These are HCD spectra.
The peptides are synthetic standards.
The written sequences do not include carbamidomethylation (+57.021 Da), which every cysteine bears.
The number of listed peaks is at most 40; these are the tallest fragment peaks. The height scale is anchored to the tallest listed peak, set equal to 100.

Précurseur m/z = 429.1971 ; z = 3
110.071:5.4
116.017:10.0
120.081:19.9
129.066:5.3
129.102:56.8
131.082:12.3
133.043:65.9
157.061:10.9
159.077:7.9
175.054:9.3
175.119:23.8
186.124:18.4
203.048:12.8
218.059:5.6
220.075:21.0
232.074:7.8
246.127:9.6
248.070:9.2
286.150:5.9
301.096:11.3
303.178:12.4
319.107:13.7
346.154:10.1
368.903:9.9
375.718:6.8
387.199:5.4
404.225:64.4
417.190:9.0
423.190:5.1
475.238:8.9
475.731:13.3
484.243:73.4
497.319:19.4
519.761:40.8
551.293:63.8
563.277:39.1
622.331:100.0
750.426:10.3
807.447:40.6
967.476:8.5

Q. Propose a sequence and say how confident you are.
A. CSACGKAFTQR [99%]

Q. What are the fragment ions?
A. immonium F at 120.081; int SA-CO at 131.082; a1 at 133.043; int SA at 159.077; y1 at 175.119; int GK at 186.124; int CG at 218.059; a2 at 220.075; int AC at 232.074; b2 at 248.070; y2-NH3 at 286.150; b3-H2O at 301.096; y2 at 303.178; b3 at 319.107; int CGK at 346.154; y6++ at 375.718; y3-NH3 at 387.199; y3 at 404.225; int ACGK at 417.190; prec-H2O+++ at 423.190; y8-H2O++ at 475.238; y8-NH3++ at 475.731; y8++ at 484.243; y9++ at 519.761; y4 at 551.293; y10++ at 563.277; y5 at 622.331; y6 at 750.426; y7 at 807.447; y8 at 967.476

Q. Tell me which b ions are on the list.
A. b2 and b3.

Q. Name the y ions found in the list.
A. y1, y2, y3, y4, y5, y6, y7, y8, y9 and y10.

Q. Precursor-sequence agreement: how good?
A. A theoretical m/z of 429.1974 puts the error at -0.7 ppm.

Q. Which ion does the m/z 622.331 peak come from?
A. That's y5 at m/z 622.331, in other words the last 5 residues (AFTQR), charge 1+.